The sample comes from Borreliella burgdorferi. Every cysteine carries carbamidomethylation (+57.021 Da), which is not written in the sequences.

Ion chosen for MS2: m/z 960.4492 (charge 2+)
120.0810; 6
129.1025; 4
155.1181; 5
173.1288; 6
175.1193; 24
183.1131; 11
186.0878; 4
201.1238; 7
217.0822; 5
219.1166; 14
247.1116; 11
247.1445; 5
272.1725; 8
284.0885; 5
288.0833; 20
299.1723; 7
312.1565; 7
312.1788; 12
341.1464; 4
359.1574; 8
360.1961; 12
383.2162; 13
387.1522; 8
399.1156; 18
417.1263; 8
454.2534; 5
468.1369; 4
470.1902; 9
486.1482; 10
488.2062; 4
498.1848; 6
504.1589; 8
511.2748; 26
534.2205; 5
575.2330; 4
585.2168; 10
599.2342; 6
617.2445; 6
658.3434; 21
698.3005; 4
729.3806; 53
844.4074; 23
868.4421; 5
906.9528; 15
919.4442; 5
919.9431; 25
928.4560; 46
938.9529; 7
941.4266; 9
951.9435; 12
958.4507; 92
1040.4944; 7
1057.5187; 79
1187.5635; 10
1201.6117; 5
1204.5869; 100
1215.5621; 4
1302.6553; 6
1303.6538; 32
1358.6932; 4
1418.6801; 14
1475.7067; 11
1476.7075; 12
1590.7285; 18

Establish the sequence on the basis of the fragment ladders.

In neutral form, the 2+ precursor at m/z 960.4492 has a mass of 1918.884 Da.

y ladder (C-terminus first), start = water + proton (19.018):
y1 175.1193: +156.1015 = R
y2 312.1788: +137.0595 = H
y3 383.2162: +71.0374 = A
y4 454.2534: +71.0372 = A
y5 511.2748: +57.0214 = G
y6 658.3434: +147.0686 = F
y7 729.3806: +71.0372 = A
y8 844.4074: +115.0268 = D
y9 958.4507: +114.0433 = N
y10 1057.5187: +99.0680 = V
y11 1204.5869: +147.0682 = F
y12 1303.6538: +99.0669 = V
y13 1418.6801: +115.0263 = D
y14 1475.7067: +57.0266 = G
y15 1590.7285: +115.0218 = possibly D
Last y -> MH+ (whole peptide): 329.16 = a stretch of undetermined residues

In the b series, reading runs from the N-terminus and begins at a proton (1.007):
b2 201.1238: +200.1165 = a gap that may be L/I + S, or T + V (this step gives no order)
b 617.2445: +416.1207 = a stretch of undetermined residues

From b 201.1238, y 1590.7285 and the neutral mass: 129.05 = E

The steps fix {200.1165}E{115.0218}GDVFVNDAFGAAHR, where a mass stands for residues that they leave open.

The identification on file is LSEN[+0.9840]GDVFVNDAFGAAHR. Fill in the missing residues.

LS weighs 200.116, for the gap of 200.1165.
N[+0.9840] weighs 115.027, for the gap of 115.0218.
Total: 1918.881 Da calculated, 1918.884 Da from the precursor.

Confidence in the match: 99%
Fragment matches:
  1204.5869 y11
  958.4507 y9
  1057.5187 y10
  729.3806 y7
  1303.6538 y12
  511.2748 y5
  175.1193 y1
  844.4074 y8
  658.3434 y6
  288.0833 int. N[+0.9840]GD
  1590.7285 y15
  1418.6801 y13
  219.1166 int. AF
  383.2162 y3
  312.1788 y2
  951.9435 parent-NH3++
  1476.7075 y14 iso1
  1475.7067 y14
  183.1131 b2-H2O
  1187.5635 y11-NH3
  941.4266 y9-NH3
  417.1263 int. EN[+0.9840]GD
  387.1522 int. N[+0.9840]GDV
  1040.4944 y10-NH3
  312.1565 b3-H2O
  201.1238 b2
  617.2445 b6
  173.1288 a2
  599.2342 b6-H2O
  120.0810 Imm-F
  217.0822 int. SE
  454.2534 y4
  247.1445 int. VF
  698.3005 b7-H2O